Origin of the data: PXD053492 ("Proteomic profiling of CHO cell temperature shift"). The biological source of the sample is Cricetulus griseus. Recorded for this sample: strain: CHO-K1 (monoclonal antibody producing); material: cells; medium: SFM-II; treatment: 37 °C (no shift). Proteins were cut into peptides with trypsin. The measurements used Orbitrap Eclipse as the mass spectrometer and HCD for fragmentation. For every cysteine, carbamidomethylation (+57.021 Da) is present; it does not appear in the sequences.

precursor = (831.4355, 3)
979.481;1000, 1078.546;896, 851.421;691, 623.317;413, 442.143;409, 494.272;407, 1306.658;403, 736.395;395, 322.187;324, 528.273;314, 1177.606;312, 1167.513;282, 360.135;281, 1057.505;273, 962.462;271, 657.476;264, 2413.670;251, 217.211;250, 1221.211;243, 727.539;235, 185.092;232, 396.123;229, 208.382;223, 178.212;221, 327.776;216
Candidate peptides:
- AQCLSVISTILEVVQDLEATFR: 0.90
Formula: C109H182N28O36S
Monoisotopic mass: 2491.2992 Da
Mass error: -5.8 ppm
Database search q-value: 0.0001
Measured neutral mass: 2491.285 Da
Order taken from the database: A1-C3, L4-L11, A19-T20, F21-R22
Fragment matches: 979.481 = y8 | 1078.546 = y9 | 851.421 = y7 | 623.317 = y5 | 494.272 = y4 | 1306.658 = y11 | 736.395 = y6 | 322.187 = y2 | 1177.606 = y10 | 360.135 = b3 | 962.462 = y8-NH3